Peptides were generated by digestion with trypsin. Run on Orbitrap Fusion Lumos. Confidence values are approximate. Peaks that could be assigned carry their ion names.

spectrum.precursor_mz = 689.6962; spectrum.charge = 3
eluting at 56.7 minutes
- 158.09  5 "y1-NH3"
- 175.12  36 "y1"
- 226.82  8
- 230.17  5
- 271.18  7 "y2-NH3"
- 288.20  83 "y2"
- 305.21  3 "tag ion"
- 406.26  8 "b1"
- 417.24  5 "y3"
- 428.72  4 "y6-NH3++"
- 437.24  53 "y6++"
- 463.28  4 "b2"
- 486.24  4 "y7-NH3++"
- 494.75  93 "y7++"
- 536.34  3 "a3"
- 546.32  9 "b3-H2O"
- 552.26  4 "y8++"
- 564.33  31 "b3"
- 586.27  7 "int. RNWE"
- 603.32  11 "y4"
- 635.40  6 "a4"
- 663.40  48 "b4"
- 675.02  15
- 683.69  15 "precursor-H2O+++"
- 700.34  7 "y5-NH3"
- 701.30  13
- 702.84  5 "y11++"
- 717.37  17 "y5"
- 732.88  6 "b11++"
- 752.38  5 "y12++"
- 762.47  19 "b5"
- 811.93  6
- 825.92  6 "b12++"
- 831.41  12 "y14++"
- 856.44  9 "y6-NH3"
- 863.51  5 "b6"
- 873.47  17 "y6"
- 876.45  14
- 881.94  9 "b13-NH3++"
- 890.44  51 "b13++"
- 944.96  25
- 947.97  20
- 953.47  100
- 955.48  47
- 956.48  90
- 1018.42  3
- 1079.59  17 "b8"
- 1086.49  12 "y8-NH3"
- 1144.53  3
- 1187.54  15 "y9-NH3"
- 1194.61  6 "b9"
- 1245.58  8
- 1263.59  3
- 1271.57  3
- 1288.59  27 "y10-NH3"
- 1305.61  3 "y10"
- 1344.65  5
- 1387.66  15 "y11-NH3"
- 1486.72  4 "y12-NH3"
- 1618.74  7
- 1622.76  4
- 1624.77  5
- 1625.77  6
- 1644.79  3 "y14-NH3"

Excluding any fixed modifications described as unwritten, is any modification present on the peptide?
Yes, list a TMTpro tag on the N-terminus.

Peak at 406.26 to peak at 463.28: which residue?
The gap is 57.02, which matches glycine (G), residue mass 57.02.

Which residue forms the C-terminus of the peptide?
Arginine, i.e. R.

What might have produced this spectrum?
(+304.21)-TGTVVTTDDRNWELR
Probability: 0.99

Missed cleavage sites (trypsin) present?
Missed cleavages: 1; C-terminal to R10.